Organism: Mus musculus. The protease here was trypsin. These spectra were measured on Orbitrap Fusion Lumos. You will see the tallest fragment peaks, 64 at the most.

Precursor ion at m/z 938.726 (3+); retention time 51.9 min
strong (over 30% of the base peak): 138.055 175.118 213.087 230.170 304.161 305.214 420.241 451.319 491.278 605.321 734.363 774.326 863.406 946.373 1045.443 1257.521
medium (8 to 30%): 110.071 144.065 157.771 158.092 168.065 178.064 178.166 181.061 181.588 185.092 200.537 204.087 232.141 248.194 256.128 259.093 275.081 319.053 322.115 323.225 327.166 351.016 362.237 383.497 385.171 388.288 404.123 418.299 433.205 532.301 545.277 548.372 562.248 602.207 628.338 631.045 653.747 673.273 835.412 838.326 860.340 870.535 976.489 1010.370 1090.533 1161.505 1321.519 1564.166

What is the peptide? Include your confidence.
[TMTpro]-DANEELNC[Carbamidomethyl]QDPDVGDM[Oxidation]EEEER
Confidence: very high, 99%

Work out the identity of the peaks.
y1-17 (158.092), y1 (175.118), y2 (304.161), tag ion (305.214), internal-C[Carbamidomethyl]QD (404.123), b1 (420.241), y3 (433.205), b2 (491.278), y4 (562.248), b3 (605.321), y5-18 (673.273), b4 (734.363), y6-64 (774.326), a5 (835.412), y6 (838.326), b5 (863.406), y8-64 (946.373), b6 (976.489), y8 (1010.370), y9-64 (1045.443), b7 (1090.533), y11-64 (1257.521), y11 (1321.519)

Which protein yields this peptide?
Leucine-rich repeat flightless-interacting protein 1 (Lrrfip1, Q3UZ39), residues 573 to 593.

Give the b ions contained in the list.
b1, b2, b3, b4, b5, b6 and b7.

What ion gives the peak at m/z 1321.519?
You are looking at y11 at m/z 1321.519, which corresponds to the last 11 residues (PDVGDMEEEER), charge 1+.